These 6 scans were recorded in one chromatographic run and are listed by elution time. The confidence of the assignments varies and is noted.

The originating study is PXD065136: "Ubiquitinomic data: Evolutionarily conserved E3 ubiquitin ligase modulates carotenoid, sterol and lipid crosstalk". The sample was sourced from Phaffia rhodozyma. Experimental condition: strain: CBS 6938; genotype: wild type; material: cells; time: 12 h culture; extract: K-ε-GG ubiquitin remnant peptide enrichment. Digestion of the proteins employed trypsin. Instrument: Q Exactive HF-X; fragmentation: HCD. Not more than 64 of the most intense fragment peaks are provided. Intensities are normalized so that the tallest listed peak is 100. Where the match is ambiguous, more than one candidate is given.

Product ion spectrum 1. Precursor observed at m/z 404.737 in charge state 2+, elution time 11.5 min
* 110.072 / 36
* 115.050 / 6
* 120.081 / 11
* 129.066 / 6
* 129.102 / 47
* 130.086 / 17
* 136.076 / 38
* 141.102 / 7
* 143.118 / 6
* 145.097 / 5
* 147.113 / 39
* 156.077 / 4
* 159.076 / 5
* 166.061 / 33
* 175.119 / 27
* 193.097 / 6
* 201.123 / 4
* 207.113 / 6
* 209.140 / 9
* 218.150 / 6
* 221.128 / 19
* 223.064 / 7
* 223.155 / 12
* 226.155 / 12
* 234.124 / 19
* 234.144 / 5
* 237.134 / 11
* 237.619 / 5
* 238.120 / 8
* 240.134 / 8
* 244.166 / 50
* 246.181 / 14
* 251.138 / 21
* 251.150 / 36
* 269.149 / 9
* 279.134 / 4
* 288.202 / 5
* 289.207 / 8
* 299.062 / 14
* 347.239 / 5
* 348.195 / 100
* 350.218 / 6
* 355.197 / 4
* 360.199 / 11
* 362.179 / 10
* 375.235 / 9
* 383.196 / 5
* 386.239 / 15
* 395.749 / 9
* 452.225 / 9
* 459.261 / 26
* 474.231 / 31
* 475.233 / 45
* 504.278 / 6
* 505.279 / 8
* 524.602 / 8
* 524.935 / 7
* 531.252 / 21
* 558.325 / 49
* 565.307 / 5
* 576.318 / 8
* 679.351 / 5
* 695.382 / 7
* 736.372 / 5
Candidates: unidentified

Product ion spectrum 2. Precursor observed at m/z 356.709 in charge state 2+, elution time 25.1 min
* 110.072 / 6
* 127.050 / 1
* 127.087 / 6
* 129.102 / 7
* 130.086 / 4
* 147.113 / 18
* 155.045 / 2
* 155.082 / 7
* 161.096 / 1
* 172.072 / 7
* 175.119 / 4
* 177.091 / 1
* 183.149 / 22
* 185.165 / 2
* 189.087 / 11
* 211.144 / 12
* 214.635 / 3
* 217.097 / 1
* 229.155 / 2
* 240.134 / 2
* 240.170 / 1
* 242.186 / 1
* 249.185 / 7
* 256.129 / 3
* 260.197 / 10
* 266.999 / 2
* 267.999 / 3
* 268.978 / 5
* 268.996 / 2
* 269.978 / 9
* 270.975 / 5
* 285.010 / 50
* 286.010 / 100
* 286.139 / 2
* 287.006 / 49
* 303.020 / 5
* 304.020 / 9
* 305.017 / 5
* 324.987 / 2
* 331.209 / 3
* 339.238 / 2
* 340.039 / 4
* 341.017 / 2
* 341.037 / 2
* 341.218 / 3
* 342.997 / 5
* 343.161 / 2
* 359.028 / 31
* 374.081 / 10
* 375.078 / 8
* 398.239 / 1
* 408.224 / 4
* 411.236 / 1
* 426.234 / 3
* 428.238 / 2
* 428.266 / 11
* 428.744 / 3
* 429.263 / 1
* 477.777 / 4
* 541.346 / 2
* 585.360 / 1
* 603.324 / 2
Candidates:
#1 GNLPGVR - toss-up, 45%
Explained peaks: 155.045: b2-NH3, 172.072: b2, 175.119: y1, 214.635: y4²⁺, 331.209: y3, 411.236: y4-NH3, 428.266: y4, 541.346: y5

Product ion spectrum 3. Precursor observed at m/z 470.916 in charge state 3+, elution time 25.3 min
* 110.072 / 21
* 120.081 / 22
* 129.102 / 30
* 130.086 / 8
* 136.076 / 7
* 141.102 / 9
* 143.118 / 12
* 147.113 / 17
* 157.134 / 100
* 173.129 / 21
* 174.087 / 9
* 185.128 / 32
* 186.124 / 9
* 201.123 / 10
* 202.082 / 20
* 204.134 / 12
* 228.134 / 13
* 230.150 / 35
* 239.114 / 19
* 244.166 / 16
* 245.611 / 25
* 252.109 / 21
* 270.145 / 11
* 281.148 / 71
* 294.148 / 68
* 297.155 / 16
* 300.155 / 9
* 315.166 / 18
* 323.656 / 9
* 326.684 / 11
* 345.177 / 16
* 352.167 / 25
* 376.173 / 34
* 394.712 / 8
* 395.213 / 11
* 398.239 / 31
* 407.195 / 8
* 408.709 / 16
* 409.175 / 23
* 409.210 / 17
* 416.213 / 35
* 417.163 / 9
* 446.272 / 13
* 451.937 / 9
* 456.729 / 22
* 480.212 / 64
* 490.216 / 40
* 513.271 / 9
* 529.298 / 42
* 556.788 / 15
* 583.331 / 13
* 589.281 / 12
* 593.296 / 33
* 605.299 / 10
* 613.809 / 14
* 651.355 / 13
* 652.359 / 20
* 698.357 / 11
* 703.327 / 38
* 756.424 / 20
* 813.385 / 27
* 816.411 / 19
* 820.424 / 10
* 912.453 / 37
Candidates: unidentified
Part of the spectrum fits: THHNVGGLLADM(ox)K, charge 3, m/z 470.24; its peaks: 147.113: y1, 239.114: b2, 294.148: y2, 376.173: b3, 409.175: y3, 480.212: y4, 490.216: b4, 589.281: b5, 593.296: y5, 703.327: b7, 816.411: b8, 820.424: y8

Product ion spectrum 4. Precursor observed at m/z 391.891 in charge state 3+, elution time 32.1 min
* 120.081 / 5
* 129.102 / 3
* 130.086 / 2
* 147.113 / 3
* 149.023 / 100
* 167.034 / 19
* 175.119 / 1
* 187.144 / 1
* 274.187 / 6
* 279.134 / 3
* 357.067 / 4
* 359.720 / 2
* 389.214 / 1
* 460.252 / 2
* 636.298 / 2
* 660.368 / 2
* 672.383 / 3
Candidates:
#1 LTGK(gg)SIADVR - very likely, 90%
Explained peaks: 175.119: y1, 187.144: a2, 274.187: y2, 389.214: y3, 460.252: y4, 660.368: y6

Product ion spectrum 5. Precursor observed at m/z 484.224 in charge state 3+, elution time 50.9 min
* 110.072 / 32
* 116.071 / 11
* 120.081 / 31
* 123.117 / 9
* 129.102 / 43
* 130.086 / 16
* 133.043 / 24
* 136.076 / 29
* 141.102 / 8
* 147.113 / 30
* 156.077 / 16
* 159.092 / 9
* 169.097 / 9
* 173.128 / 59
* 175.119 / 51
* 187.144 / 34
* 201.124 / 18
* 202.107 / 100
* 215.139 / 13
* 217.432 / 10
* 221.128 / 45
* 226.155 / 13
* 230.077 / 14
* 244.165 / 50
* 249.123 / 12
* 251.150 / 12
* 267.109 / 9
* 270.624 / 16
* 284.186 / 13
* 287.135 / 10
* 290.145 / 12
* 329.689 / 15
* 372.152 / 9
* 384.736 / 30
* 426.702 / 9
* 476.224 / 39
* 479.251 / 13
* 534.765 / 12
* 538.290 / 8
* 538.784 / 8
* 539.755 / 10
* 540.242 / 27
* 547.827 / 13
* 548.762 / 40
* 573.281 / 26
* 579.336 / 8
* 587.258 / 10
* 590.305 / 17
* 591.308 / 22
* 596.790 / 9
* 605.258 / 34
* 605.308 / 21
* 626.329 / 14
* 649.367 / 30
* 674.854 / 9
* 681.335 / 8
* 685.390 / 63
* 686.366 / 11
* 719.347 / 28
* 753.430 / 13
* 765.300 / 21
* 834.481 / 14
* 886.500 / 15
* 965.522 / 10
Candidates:
#1 LK(gg)GC(cam)LC(cam)EWDR - very likely, 95%
Explained peaks: 133.043: imm C(cam), 159.092: imm W, 175.119: y1, 290.145: y2, 476.224: y3, 573.281: b4, 587.258: y4-H2O, 686.366: b5, 765.300: y5

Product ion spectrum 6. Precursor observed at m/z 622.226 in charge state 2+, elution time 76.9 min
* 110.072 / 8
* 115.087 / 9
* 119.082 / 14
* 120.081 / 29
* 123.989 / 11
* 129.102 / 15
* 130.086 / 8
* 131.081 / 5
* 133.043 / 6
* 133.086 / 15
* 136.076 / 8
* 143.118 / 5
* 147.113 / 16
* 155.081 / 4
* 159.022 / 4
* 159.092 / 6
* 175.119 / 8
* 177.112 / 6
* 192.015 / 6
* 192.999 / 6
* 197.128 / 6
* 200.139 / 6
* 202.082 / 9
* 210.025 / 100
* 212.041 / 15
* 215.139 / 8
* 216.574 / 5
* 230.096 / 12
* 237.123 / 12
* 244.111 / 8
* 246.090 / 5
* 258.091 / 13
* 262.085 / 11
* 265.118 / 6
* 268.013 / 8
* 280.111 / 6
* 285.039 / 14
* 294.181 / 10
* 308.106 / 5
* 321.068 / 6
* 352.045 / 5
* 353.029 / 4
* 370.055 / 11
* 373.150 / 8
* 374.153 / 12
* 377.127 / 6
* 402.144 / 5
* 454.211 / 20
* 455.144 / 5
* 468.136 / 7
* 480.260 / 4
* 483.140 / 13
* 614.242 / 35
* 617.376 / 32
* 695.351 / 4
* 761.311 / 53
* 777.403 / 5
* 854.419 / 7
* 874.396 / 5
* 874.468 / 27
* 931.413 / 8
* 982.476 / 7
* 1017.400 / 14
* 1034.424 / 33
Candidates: no reliable match